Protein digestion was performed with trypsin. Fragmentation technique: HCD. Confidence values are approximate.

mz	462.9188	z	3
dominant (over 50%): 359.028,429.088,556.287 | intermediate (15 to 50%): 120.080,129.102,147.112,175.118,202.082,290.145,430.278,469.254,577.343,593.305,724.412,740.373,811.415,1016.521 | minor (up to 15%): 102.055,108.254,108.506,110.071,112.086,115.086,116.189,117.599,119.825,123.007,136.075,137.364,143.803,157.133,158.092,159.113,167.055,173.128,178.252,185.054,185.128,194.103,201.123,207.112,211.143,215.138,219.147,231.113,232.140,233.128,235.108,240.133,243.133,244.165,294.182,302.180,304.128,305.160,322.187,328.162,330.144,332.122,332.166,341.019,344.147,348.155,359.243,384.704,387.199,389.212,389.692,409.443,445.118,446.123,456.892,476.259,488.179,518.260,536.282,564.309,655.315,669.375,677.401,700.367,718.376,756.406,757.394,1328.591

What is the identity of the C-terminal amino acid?
Arginine (R).

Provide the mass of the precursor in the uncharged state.
Result 1385.735 Da; calc: (m/z − 1.00728) × 3.

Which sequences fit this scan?
LEKPYSISFFR (confident)

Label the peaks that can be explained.
175.12 = y1 | 322.19 = y2 | 469.25 = y3 | 556.29 = y4 | 669.38 = y5 | 756.41 = y6 | 1016.52 = y8 | 243.13 = b2 | 718.38 = b6 | 158.09 = y1-NH3 | 305.16 = y2-NH3 | 700.37 = b6-H2O | 215.14 = a2 | 330.14 = int(PYS-H2O) | 348.16 = int(PYS) | 518.26 = int(EKPY) | 102.06 = imm E | 112.09 = imm R-NH3 | 120.08 = imm F | 136.08 = imm Y

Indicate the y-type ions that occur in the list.
y1, y2, y3, y4, y5, y6 and y8.

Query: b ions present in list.
b2 and b6.

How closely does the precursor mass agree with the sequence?
The calculated m/z equals 462.9187; accordingly, the error equals +0.2 ppm.